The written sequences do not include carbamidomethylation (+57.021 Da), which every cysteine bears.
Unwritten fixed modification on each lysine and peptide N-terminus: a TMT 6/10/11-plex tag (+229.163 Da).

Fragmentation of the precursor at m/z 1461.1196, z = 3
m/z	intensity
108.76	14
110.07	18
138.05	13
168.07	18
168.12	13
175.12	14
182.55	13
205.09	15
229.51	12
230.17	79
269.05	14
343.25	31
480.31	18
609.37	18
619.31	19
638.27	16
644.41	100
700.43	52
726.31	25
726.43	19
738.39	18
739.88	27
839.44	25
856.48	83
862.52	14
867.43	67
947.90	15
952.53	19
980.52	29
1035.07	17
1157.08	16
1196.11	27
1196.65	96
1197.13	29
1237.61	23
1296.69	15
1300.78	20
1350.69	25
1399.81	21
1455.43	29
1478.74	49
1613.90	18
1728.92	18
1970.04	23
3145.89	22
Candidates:
* LHEEEIQELQAQIQEQHVQIDVDVSKPDLTAALR [probable]
Calculated monoisotopic mass: 4380.3331 Da; Mass error: +0.9 ppm; Explained intensity: 61%; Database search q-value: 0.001; Species: Homo sapiens; Observed mass: 4380.337 Da
Ion assignments: y1 175.12 | y6 644.41 | y8 856.48 | y10 1300.78 | y11^2+ 700.43 | b1 343.25 | b2 480.31 | b3 609.37 | b4 738.39 | b5 867.43 | b6 980.52 | b8 1237.61 | b8^2+ 619.31 | b9 1350.69 | b10 1478.74 | b10^2+ 739.88 | b12^2+ 839.44 | b17^2+ 1157.08 | a6 952.53 | p-NH3^3+ 1455.43 | imm. H 110.07 | intact tag 230.17

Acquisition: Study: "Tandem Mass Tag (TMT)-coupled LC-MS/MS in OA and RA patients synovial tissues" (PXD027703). The biological source of the sample is Homo sapiens. Digested with trypsin. The instrument was Q Exactive, and the fragmentation method was HCD.